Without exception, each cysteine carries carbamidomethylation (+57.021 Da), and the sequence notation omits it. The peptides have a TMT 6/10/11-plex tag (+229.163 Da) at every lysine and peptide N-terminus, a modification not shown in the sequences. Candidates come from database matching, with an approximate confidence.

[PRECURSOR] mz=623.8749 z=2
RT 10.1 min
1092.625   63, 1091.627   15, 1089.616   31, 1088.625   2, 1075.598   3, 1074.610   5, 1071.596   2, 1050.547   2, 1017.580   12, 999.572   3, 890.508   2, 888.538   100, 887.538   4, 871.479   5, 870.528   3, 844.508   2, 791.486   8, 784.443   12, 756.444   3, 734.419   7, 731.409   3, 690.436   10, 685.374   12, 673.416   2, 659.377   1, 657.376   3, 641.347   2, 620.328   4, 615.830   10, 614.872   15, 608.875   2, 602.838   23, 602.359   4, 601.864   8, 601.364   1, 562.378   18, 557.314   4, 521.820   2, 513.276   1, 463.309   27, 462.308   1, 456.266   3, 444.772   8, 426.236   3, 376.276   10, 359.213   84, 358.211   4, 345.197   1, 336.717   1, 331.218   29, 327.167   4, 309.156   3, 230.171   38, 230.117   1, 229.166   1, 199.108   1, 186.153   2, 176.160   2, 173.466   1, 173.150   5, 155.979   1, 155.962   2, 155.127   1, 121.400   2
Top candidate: EPTQVSK
Confidence: very high, 99%
Other candidates: none close
PTMs: only the fixed ones; Chemical formula: C49[13C]8H97N11[15N]2O17; Monoisotopic mass: 1245.7334 Da; Error: +1.4 ppm; Share of listed intensity explained: 63%; From protein: Uncharacterized protein (CHLRE_02g102050v5, A0A2K3E2D1); Observed mass: 1245.735 Da
Peak identities:
internal PT 199.108
tag ion 230.171
internal PTQ-18 309.156
internal PTQ 327.167
a1 331.218
y4-18^2 336.717
b1 359.213
y1 376.276
internal PTQV 426.236
y6^2 444.772
b2 456.266
y2 463.309
b3 557.314
y3 562.378
parent-18^2 614.872
a4 657.376
y4-17 673.416
b4 685.374
y4 690.436
a5 756.444
b5 784.443
y5 791.486
y6-18 870.528
b6 871.479
y6 888.538

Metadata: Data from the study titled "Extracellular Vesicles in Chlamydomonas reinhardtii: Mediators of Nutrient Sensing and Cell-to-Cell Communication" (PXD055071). Organism of origin: Chlamydomonas reinhardtii. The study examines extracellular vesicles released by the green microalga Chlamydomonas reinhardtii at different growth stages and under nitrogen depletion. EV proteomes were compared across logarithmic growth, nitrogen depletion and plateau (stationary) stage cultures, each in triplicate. Conditions of this sample: material: extracellular vesicles from culture medium. Enzyme: trypsin. Setup: Orbitrap Fusion, HCD.